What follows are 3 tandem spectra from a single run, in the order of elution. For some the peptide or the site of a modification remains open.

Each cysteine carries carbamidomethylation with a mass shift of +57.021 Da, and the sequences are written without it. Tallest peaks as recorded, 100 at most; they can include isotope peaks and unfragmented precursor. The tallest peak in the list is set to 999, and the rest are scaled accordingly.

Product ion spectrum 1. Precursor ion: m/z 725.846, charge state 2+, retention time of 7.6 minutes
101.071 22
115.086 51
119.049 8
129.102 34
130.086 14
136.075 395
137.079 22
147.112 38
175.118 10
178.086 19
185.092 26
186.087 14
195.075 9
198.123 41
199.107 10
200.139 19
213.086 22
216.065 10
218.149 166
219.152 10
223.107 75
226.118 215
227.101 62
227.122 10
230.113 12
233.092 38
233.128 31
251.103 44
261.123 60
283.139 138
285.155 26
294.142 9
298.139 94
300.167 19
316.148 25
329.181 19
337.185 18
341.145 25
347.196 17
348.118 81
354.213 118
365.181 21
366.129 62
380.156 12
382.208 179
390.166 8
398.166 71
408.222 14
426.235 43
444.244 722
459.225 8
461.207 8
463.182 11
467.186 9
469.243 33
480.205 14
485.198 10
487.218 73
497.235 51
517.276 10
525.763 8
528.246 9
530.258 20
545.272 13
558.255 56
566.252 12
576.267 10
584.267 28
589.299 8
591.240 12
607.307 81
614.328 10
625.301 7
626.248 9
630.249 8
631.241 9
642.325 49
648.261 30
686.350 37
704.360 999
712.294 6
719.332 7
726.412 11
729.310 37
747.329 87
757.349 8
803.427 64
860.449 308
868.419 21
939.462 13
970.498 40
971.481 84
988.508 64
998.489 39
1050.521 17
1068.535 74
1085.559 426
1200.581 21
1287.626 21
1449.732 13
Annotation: none
What it could be: unidentified

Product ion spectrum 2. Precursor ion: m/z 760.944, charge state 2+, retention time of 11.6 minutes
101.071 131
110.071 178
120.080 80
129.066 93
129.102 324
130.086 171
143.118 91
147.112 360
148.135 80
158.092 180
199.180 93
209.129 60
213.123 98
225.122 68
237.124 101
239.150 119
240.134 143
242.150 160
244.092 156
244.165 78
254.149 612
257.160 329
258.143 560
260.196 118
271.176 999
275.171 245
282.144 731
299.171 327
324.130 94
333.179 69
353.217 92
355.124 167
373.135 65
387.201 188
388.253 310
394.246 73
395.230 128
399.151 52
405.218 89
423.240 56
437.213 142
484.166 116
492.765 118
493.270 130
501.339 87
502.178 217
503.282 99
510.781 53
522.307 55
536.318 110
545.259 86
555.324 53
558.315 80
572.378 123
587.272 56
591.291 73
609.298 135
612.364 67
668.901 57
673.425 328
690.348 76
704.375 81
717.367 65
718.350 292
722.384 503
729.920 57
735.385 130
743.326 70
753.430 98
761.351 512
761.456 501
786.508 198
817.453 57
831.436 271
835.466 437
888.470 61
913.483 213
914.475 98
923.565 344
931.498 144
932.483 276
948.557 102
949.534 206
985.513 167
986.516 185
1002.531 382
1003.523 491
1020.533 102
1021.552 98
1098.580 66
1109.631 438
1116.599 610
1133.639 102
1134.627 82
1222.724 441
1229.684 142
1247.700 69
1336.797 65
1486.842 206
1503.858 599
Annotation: none
What it could be: not identified

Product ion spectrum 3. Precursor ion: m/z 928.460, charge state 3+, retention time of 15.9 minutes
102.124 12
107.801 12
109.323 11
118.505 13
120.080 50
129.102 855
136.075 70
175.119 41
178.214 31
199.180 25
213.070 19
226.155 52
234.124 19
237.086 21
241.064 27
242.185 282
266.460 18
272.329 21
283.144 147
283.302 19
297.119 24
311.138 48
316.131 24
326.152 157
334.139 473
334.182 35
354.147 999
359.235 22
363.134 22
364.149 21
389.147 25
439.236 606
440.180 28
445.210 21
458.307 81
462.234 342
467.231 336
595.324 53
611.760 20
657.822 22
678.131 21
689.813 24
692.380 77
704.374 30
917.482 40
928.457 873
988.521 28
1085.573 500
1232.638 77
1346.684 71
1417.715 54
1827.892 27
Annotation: none
What it could be: unknown

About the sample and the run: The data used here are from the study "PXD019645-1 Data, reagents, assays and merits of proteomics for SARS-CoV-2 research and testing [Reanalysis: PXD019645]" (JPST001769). Cleaved with trypsin. The instrument was Orbitrap Fusion Lumos.